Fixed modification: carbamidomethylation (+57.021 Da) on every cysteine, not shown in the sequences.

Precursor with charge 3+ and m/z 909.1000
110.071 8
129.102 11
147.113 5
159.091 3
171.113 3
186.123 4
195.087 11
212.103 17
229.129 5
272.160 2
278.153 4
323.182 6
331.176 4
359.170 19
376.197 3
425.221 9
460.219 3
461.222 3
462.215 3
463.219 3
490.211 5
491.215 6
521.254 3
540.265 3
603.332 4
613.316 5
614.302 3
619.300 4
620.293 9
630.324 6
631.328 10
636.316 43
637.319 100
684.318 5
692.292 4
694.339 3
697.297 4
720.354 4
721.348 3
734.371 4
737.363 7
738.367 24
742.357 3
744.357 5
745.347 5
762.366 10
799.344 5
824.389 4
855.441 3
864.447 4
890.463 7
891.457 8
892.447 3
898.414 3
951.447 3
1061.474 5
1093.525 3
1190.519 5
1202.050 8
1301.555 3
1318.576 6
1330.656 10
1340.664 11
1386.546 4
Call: HGKPTDSTPATWKQEYVDYSESAK
Confidence: 90%
Chemical formula: C120H177N31O42
Share of listed intensity explained: 24%
Protein's organism: Homo sapiens
Observed mass: 2724.278 Da
Interpreted peaks: 110.071 -> imm(H), 129.102 -> y1-H2O, 147.113 -> y1, 159.091 -> imm(W), 195.087 -> b2, 323.182 -> b3, 359.170 -> int(ATW), 461.222 -> b9 2+, 521.254 -> y5, 684.318 -> y6, 799.344 -> y7, 824.389 -> b8, 898.414 -> y8, 951.447 -> y16 2+, 1061.474 -> y9, 1093.525 -> b11, 1190.519 -> y10, 1202.050 -> y21 2+, 1301.555 -> y11-NH3, 1318.576 -> y11

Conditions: organism=Homo sapiens. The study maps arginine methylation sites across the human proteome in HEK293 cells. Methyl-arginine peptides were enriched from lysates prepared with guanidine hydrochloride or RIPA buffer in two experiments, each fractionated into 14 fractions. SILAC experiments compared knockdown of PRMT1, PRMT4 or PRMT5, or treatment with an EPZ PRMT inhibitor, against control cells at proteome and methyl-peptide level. Recorded for this sample: strain: HEK293; material: cells; extract: total proteome; method: SILAC labelling; fraction: 06. Proteolytic enzyme: trypsin. MS/MS fragmentation: HCD.